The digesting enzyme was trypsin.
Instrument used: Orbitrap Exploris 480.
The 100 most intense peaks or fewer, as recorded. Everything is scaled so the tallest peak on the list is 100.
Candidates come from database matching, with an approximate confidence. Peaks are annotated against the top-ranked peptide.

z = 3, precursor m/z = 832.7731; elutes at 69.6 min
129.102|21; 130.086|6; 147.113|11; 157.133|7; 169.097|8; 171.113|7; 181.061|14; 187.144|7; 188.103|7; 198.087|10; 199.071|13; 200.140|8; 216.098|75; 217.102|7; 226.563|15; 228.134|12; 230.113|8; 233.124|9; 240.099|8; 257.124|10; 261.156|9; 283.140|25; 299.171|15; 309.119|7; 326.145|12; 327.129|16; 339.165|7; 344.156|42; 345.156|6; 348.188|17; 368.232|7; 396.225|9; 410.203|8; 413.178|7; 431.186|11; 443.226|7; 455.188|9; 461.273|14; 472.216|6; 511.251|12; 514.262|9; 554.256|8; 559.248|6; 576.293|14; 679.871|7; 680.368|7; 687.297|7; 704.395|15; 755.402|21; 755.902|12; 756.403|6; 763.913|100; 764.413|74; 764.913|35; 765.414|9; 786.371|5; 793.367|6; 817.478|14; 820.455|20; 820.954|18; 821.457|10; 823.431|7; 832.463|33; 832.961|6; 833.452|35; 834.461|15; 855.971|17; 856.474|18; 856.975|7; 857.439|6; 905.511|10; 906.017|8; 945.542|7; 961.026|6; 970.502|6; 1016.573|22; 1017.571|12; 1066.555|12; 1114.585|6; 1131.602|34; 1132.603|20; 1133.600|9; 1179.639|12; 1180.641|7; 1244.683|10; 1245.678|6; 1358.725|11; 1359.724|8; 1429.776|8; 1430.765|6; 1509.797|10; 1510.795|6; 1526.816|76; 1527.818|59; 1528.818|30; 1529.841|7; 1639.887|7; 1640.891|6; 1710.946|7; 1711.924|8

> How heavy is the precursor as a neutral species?
2495.297 Da = 3 × (m/z − 1.00728).

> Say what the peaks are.
763.913 → y14^2+
1526.816 → y14
216.098 → b2
764.413 → y14^2+ M+1
1527.818 → y14 M+1
344.156 → b3
764.913 → y14^2+ M+2
1131.602 → y10
1528.818 → y14 M+2
283.140 → internal PAN
1016.573 → y9
755.402 → y14-NH3^2+
129.102 → y1-H2O
1132.603 → y10 M+1
820.455 → y15^2+
820.954 → y15^2+ M+1
856.474 → y16^2+ M+1
348.188 → y3
855.971 → y16^2+
327.129 → b3-NH3
704.395 → y6
299.171 → internal QVA
817.478 → y7
461.273 → y4
576.293 → y5
199.071 → b2-NH3
511.251 → internal PANID
1017.571 → y9 M+1
326.145 → b3-H2O
228.134 → internal QV
755.902 → y14-NH3^2+ M+1
1066.555 → b20-NH3^2+
147.113 → y1
1358.725 → y12
431.186 → b4
905.511 → y17^2+
1244.683 → y11
1509.797 → y14-NH3
257.124 → internal QQ
198.087 → b2-H2O
821.457 → y15^2+ M+2
765.414 → y14^2+ M+3
261.156 → y2
396.225 → internal LPAN
1133.600 → y10 M+2
1429.776 → y13
200.140 → internal QV-CO
169.097 → internal PA
906.017 → y17^2+ M+1
1359.724 → y12 M+1
679.871 → y12^2+
687.297 → b6
443.226 → internal SQQV
680.368 → y12^2+ M+1
217.102 → b2 M+1
945.542 → y8
1710.946 → y16
413.178 → b4-H2O
188.103 → a2
1639.887 → y15
171.113 → internal VA
856.975 → y16^2+ M+2
559.248 → b5
756.403 → y14-NH3^2+ M+2
961.026 → b18^2+
1640.891 → y15 M+1
472.216 → internal QQSQ
345.156 → b3 M+1
970.502 → b9
1510.795 → y14-NH3 M+1
130.086 → y1-NH3
1245.678 → y11 M+1
1114.585 → y10-NH3
786.371 → b7

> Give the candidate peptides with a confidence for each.
1. SQQSQQVALPANIDAQLKDISNK | near certain

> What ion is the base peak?
Peak m/z 763.913 -> y14^2+: the last 14 residues (PANIDAQLKDISNK), charge 2+.

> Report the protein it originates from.
S-layer protein (Ferpe_1133, H9UCJ1), residues 93 to 115.

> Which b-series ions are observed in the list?
b2, b3, b4, b5, b6, b7, b9 and b18.

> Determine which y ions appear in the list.
y1, y2, y3, y4, y5, y6, y7, y8, y9, y10, y11, y12, y13, y14, y15, y16 and y17.